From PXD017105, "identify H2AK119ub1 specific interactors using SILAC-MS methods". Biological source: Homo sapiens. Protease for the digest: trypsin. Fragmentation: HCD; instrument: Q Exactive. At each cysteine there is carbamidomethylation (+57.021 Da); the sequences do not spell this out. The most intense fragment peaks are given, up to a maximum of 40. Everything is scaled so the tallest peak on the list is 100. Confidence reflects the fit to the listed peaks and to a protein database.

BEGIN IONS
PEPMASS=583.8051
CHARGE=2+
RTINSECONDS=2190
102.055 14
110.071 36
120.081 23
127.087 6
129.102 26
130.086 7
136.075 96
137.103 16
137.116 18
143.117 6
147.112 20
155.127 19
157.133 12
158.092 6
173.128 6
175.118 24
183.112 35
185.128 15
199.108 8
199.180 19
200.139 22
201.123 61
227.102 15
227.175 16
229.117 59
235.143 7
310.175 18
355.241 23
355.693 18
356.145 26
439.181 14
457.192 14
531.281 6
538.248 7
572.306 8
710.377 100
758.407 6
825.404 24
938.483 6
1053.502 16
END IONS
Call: IDIDPEETVK[+8.0142]
Reliability: 99%
Modifications: a heavy SILAC label on K10; Molecular formula: C44[13C]6H83N9[15N]2O20; Monoisotopic mass: 1165.5958 Da; Mass error: -0.1 ppm; Bond coverage: 6 of 9; From protein: UV excision repair protein RAD23 homolog B (RAD23B, P54727)
Identified fragments: 102.06 = imm. E | 137.12 = y1-H2O+ | 155.13 = y1+ | 201.12 = a2+ | 229.12 = b2+ | 355.24 = y3+ | 355.69 = y6++ | 356.15 = internal PEE | 457.19 = internal PEET | 710.38 = y6+ | 825.40 = y7+ | 938.48 = y8+ | 1053.50 = y9+